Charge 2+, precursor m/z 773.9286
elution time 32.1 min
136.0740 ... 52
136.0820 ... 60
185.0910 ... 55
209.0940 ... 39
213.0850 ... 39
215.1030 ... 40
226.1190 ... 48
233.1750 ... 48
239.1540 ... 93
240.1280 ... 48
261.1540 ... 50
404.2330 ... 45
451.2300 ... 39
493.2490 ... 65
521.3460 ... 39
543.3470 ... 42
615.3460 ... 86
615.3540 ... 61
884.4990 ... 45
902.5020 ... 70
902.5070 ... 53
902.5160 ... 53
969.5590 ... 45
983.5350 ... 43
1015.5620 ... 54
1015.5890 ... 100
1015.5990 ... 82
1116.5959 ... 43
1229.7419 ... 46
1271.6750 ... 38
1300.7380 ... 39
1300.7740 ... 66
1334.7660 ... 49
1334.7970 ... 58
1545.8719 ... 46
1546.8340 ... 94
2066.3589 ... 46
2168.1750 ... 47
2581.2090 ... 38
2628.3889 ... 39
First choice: LFGNIKGATIVDALD
Posterior probability: 90%
Mods: none | Mass error: +1.5 ppm | Matched intensity: 15% | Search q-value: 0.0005 | Protein match: Mannosyl-oligosaccharide 1,2-alpha-mannosidase IA (MAN1A1, P33908) | Location: 232-246 | Taxon: Homo sapiens | Observed mass: 1545.843 Da
Peak assignments:
- b12++, 615.3460
- b9-H2O, 884.4990
- b9, 902.5070
- b10, 1015.5890
- b13, 1300.7380

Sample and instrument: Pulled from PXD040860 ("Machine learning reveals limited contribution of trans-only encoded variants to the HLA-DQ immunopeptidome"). Sample: Homo sapiens. Sample details: run type: fraction series; strain: IHW09090; material: HLA-homozygous B lymphoblastoid cells; medium: RPMI with 15% fetal bovine serum and sodium pyruvate; extract: HLA-DQ-bound peptides (SPVL3 antibody affinity eluate); fraction: RP-HPLC fraction 24. Sample preparation did not include digestion with a protease. What were the spectra measured on? TripleTOF 5600.